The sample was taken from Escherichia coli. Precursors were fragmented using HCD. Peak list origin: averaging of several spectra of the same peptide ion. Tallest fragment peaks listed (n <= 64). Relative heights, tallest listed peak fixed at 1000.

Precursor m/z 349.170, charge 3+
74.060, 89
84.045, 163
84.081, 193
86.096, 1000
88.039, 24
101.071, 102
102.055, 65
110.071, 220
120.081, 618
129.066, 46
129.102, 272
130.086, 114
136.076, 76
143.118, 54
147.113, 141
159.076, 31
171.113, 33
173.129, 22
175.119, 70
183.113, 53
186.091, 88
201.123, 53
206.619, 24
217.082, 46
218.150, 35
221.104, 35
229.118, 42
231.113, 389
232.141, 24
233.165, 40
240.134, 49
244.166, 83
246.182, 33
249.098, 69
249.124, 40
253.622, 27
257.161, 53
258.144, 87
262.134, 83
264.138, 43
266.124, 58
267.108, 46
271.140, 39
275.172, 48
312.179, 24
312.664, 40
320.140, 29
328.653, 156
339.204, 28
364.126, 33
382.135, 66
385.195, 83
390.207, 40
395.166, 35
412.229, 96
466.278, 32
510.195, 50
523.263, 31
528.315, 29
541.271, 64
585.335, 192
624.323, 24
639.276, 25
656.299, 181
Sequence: EFLDEHQK
Match confidence: very high, 99%
Mods: none
Calculated mass: 1044.4876 Da
Species: Escherichia coli
Annotated peaks: 74.060 y1 2+, 84.045 imm E-H2O, 84.081 imm K-NH3, 86.096 imm L/I, 88.039 imm D, 101.071 imm Q, 102.055 a1, 110.071 imm H, 120.081 imm F, 129.102 y1-H2O, 130.086 y1-NH3, 147.113 y1, 201.123 int(LD-CO), 206.619 y3 2+, 229.118 int(LD), 249.098 int(EH-H2O), 249.124 a2, 257.161 y2-H2O, 258.144 y2-NH3, 262.134 y4-H2O 2+, 266.124 int(HQ), 267.108 int(EH), 271.140 y4 2+, 275.172 y2, 320.140 y5-NH3 2+, 328.653 y5 2+, 364.126 int(DEH-H2O), 382.135 int(DEH), 385.195 y6 2+, 395.166 int(EHQ), 412.229 y3, 510.195 int(DEHQ), 523.263 y4-H2O, 541.271 y4, 639.276 y5-NH3, 656.299 y5